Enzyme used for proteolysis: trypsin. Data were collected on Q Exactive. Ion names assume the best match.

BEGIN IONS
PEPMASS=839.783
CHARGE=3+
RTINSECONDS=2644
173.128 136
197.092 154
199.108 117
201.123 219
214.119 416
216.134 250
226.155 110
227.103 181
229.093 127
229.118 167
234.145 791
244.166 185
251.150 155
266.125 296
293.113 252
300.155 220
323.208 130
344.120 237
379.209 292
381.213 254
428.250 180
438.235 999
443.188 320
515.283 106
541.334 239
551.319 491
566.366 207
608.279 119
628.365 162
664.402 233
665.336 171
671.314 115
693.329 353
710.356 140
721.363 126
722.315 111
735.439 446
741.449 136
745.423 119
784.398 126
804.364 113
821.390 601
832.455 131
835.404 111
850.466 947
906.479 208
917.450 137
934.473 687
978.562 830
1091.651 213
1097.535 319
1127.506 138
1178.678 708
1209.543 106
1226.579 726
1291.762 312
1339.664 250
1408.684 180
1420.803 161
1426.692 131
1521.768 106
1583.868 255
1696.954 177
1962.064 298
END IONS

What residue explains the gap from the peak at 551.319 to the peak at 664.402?
Gap 113.083: leucine or isoleucine (L/I), residue mass 113.084.

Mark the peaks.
{"234.145": "y2", "381.213": "y3", "438.235": "y4", "551.319": "y5", "664.402": "y6", "735.439": "y7", "850.466": "y8", "978.562": "y9", "1091.651": "y10", "1178.678": "y11", "1291.762": "y12", "1420.803": "y13", "1583.868": "y14", "1696.954": "y15", "1962.064": "y17", "214.119": "b2", "443.188": "b4", "693.329": "b6", "821.390": "b7", "934.473": "b8", "1097.535": "b9", "1226.579": "b10", "1339.664": "b11", "1426.692": "b12", "216.134": "y2-18", "832.455": "y8-18", "197.092": "b2-17", "804.364": "b7-17", "917.450": "b8-17", "1209.543": "b10-17", "1408.684": "b12-18", "1521.768": "b13-18", "665.336": "a6", "906.479": "a8", "173.128": "int(IS-28)", "201.123": "int(IS)", "229.093": "int(NN)", "229.118": "int(DL)", "251.150": "int(LH)", "266.125": "int(HQ)", "293.113": "int(YE)", "300.155": "int(DAL)", "344.120": "int(NND)", "379.209": "int(LHQ)", "428.250": "int(LKDA)"}

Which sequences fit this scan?
#1 VNNDLHQIYEISLKDALIGFSK (prob. 0.99)